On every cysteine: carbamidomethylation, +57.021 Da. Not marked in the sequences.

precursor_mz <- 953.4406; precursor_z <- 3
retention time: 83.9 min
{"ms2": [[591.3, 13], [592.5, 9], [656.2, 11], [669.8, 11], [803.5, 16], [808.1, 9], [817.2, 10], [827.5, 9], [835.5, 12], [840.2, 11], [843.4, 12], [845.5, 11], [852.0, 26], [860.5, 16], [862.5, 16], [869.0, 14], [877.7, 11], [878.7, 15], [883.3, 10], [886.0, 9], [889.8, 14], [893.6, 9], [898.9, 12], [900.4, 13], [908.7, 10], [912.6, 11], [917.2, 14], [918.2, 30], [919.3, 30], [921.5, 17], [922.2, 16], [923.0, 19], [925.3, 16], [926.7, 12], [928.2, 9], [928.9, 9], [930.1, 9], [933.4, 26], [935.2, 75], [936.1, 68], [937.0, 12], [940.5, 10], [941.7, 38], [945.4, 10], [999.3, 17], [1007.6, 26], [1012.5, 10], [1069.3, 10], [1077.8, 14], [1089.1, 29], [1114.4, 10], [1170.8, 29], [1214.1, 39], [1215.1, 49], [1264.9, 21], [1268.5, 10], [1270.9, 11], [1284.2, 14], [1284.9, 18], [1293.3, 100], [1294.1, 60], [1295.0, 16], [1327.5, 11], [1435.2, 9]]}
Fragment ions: 591.3 -> y5, 835.5 -> y7 +MI, 1007.6 -> y18++, 1089.1 -> y19++ +Y, 1170.8 -> y20++ +Y, 1214.1 -> y21++ +S, 1264.9 -> y22++ +T, 1293.3 -> y23++ +G, 845.5 -> b7, 656.2 -> b12++, 898.9 -> b16++, 1012.5 -> b18++ +VQ, 843.4 -> y14++ or y22+++
Candidates:
#1 CLGTSYYVASAHNQEDVQMILSSER, 99%
Elemental formula: C120H188N34O43S2 | Measured neutral mass: 2857.300 Da

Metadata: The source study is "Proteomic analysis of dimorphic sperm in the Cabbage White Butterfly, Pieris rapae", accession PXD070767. Sample: Pieris rapae rapae. Experimental condition: health: wild-caught adult male. Cleavage enzyme: trypsin. Data were collected with CID fragmentation on Orbitrap Fusion Lumos. Fragment m/z values are accurate only to about 0.5.